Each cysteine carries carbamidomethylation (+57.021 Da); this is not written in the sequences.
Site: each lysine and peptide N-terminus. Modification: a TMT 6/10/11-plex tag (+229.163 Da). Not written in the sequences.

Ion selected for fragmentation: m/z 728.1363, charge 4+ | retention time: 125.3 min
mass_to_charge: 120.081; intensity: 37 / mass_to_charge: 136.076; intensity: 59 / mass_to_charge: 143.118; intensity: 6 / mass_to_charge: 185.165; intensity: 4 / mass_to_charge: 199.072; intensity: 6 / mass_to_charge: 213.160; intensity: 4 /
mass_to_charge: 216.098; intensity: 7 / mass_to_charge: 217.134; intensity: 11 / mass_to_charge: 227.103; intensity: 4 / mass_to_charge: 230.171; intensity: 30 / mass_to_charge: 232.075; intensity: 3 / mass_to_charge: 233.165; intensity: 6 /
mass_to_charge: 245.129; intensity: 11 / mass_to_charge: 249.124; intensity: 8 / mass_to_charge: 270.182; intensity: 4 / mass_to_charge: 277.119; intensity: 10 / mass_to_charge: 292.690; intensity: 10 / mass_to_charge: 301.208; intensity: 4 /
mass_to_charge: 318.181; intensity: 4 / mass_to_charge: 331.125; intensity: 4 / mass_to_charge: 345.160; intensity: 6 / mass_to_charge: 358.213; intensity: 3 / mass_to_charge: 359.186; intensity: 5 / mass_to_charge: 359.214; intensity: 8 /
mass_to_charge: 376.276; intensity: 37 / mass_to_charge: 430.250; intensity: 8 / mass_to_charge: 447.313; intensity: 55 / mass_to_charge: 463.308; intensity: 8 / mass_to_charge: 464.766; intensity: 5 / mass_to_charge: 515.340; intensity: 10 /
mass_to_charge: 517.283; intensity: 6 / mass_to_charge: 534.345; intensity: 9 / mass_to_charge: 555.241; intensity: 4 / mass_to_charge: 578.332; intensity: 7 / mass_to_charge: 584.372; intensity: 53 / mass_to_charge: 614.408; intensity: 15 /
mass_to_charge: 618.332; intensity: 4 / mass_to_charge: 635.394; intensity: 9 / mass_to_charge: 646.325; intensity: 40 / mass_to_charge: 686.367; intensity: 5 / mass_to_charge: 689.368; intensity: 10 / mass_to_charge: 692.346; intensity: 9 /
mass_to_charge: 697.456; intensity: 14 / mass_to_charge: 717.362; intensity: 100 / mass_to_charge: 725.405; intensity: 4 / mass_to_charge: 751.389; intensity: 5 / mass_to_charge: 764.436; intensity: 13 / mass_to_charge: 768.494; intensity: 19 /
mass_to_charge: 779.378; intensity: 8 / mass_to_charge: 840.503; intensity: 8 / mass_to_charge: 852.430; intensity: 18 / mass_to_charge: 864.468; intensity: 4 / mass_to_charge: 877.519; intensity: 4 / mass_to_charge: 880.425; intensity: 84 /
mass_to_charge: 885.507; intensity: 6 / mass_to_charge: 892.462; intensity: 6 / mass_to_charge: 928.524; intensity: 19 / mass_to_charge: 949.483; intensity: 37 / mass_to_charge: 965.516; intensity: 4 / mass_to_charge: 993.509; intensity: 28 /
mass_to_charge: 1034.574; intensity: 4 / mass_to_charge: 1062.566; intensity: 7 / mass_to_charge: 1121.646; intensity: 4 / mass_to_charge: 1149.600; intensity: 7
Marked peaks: 120.081 [imm F], 136.076 [imm Y], 185.165 [int LV-CO], 213.160 [int LV], 216.098 [int TN], 230.171 [cleaved tag], 232.075 [int CA], 249.124 [int FE-CO], 270.182 [int LVG], 277.119 [int FE], 292.690 [y3^2], 318.181 [int GLF], 331.125 [int DTN], 345.160 [int LCA], 359.214 [b1], 376.276 [y1], 430.250 [b2], 447.313 [y2], 464.766 [y6^2], 517.283 [b3], 578.332 [y8^2], 584.372 [y3], 618.332 [a4], 646.325 [b4], 686.367 [y10^2], 689.368 [a5], 697.456 [y4], 717.362 [b5], 768.494 [y5], 852.430 [a6], 880.425 [b6], 928.524 [y6], 965.516 [a7], 993.509 [b7], 1149.600 [b9]
Top hit: EASEAYLVGLFEDTNLCAIHAK (confidence 0.99)
Elemental formula: C124[13C]8H207N29[15N]2O40S | Calculated mass: 2908.5046 Da | Precursor error: +3.9 ppm | Share of listed intensity explained: 76% | Cleavages seen: 16 of 21 | Neutral mass: 2908.516 Da | Specificity: one end was not made by the enzyme | Residues the ladder does not order: V8-G9, L10-E12, D13-T14, N15-L16

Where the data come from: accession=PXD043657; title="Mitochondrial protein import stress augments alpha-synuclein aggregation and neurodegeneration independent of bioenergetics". The biological source of the sample is Mus musculus. Mouse model of Parkinson disease expressing A53T alpha-synuclein was compared with the same model carrying a mild mitochondrial protein import clogger (Ant1 mutant). Detergent-insoluble fractions of spinal cord were analysed by TMT proteomics to find co-aggregating mitochondrial proteins. Sample details: material: spinal cord, Triton X-100 insoluble fraction; extract: 0.5% Triton X-100 insoluble fraction. Proteolytic enzyme: trypsin. Instrument used: Orbitrap Fusion Lumos.